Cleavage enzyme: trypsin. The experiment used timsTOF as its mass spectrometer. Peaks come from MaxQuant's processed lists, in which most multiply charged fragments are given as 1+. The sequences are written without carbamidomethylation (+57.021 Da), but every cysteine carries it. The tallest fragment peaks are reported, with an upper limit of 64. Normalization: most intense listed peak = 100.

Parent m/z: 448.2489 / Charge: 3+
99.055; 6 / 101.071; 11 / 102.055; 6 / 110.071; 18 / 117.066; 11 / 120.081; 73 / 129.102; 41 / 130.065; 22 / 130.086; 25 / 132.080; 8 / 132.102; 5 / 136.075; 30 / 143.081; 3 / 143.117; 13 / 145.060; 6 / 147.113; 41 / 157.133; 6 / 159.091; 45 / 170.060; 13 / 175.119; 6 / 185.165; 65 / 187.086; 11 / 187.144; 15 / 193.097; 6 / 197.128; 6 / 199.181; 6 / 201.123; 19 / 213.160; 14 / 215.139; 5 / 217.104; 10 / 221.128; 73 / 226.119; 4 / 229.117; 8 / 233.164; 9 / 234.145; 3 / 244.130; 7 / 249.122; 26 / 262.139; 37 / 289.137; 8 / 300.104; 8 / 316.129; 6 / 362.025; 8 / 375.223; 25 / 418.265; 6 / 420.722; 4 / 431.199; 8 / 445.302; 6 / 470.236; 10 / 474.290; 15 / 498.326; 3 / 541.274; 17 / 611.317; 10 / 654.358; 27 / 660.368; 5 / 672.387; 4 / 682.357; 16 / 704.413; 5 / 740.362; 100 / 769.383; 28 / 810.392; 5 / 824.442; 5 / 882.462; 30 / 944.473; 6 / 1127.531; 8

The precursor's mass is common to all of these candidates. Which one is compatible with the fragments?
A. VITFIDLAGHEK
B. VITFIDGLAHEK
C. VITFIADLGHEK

Choice A (VITFIDLAGHEK). Count the b and y ions that match: 7 for A, 5 for B and 5 for C.

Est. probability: 0.99
Fragment ions: 102.055 is immonium E, 110.071 is immonium H, 120.081 is immonium F, 129.102 is y1-H2O, 130.086 is y1-NH3, 147.113 is y1, 185.165 is a2, 213.160 is b2, 470.236 is y4, 541.274 is y5, 654.358 is y6, 769.383 is y7, 882.462 is y8